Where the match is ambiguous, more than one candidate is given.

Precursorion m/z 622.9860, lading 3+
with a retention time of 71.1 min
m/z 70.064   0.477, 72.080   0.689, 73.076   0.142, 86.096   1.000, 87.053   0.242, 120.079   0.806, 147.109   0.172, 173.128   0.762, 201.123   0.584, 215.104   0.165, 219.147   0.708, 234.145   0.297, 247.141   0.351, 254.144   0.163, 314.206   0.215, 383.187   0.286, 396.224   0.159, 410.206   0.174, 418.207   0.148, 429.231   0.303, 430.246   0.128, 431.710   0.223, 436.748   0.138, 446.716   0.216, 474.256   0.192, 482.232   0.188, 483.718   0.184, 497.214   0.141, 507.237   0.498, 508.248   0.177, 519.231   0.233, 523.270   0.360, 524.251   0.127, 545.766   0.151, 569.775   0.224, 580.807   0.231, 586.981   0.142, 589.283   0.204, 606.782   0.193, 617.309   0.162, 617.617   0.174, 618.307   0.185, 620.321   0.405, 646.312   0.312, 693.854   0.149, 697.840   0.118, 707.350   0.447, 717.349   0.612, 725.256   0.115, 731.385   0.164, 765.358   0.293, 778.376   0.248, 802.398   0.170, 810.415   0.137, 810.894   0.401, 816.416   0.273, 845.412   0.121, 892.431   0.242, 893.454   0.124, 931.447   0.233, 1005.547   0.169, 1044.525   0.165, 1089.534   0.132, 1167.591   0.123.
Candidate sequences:
* FVYAHFPINASITS(fo)GSK (confidence 55%)
* FVYAHFPINASIT(fo)SGSK (confidence 25%)
* FVYAHFPINASITSGS(fo)K (confidence 10%)
Same sequence; the site is what is uncertain.
Measured neutral mass: 1865.936 Da
Ion assignments for the leading candidate:
- 70.064: imm P
- 72.080: imm V
- 86.096: imm L/I
- 87.053: imm N
- 120.079: imm F
- 147.109: y1
- 173.128: SI-CO internal
- 201.123: SI internal
- 219.147: a2
- 234.145: y2
- 247.141: b2
- 383.187: b6++
- 396.224: PINA internal
- 410.206: b3
- 431.710: b7++
- 446.716: y9++
- 507.237: y5
- 519.231: YAHF internal
- 580.807: b10++
- 617.309: parent-NH3+++
- 618.307: b5
- 620.321: y6
- 693.854: y13++
- 707.350: y7
- 731.385: b13++
- 765.358: b6
- 778.376: y8
- 802.398: y15-NH3++
- 810.894: y15++
- 892.431: y9
- 1089.534: b9

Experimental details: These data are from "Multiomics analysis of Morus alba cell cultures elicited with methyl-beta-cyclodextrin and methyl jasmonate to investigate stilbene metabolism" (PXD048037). Species sampled: Morus alba. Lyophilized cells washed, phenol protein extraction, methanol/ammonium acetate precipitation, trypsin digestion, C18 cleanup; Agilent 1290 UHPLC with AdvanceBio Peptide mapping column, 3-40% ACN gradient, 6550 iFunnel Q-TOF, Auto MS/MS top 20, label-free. The sample: material: suspension culture cells; extract: total protein, phenol extraction, tryptic digest. Enzyme: trypsin. Setup: 6550 iFunnel Q-TOF LC/MS, CID.